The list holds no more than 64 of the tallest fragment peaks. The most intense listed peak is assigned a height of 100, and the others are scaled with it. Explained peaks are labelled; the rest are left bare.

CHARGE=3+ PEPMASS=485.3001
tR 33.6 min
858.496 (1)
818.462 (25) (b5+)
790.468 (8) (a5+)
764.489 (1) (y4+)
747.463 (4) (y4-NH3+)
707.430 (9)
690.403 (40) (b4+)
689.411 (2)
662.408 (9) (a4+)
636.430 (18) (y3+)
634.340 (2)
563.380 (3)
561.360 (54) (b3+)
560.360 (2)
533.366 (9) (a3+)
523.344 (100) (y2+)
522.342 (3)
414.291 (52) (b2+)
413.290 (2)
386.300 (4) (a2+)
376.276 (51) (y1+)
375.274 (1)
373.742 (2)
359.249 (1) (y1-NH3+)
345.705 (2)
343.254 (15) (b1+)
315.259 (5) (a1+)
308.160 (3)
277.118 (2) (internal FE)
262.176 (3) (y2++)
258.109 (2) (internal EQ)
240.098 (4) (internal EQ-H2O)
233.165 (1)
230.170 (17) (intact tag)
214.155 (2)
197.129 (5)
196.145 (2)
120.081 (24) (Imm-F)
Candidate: [+229.1629]-LAFEQIFK[+229.1629]
Confidence: high, 99%
Other candidates: none in contention
PTMs: a TMT 6/10/11-plex tag on the N-terminus and a TMT 6/10/11-plex tag on K8
Chemical formula: C65[13C]8H114N12[15N]2O16
Calculated monoisotopic mass: 1452.8746 Da
Precursor mass error: +2.6 ppm
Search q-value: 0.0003
Residues the ladder does not order: none

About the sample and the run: In terms of species, the sample is from Arabidopsis thaliana. Recorded for this sample: material: seedling. Digest: trypsin. Mass spectrometer Q Exactive, fragmentation HCD.